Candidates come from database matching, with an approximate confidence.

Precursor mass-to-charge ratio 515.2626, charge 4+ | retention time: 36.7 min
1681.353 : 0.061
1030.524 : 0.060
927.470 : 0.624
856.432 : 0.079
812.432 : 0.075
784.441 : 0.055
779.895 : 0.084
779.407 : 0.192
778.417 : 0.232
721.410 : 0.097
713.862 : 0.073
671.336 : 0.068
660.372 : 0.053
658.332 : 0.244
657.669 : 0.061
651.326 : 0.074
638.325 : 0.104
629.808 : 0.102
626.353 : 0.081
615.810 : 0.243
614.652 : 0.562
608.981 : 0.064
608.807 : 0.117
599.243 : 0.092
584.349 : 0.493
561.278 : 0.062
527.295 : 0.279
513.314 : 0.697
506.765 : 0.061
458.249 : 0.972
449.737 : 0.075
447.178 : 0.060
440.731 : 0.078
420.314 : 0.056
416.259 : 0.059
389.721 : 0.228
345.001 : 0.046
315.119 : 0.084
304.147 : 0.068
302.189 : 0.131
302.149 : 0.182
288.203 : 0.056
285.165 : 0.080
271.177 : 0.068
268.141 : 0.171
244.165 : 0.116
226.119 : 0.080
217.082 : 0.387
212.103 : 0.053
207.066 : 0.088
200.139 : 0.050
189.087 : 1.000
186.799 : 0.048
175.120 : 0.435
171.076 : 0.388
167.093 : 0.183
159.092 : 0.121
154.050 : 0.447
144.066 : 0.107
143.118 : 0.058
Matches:
  SEAGRIEVWDHH[Carbamidomethyl]APQLR (0.55)
  SEAGRIEVWDH[Carbamidomethyl]HAPQLR (0.30)
Too few site-determining ions to place the modification firmly.
Interpreted peaks (best match): imm. W 159.092; y1 175.120; a2 189.087; b2 217.082; internal-PQ 226.119; y2-NH3 271.177; internal-AGR 285.165; y2 288.203; y6(2+) 389.721; y3 416.259; y7-NH3(2+) 449.737; y7(2+) 458.249; y8-H2O(2+) 506.765; y4 513.314; y5 584.349; y9(2+) 608.807; y15(3+) 614.652; y16(3+) 657.669; y10(2+) 658.332; y11-H2O(2+) 713.862; y6 778.417; y12(2+) 779.407; y8 1030.524

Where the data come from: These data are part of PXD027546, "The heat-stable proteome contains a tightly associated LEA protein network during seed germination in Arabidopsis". organism=Arabidopsis thaliana. Sample conditions: strain: Col-0; genotype: wild type; extract: heat-stable protein fraction. The peptides come from proteins digested with trypsin. MS instrument: Q Exactive HF | fragmentation: HCD.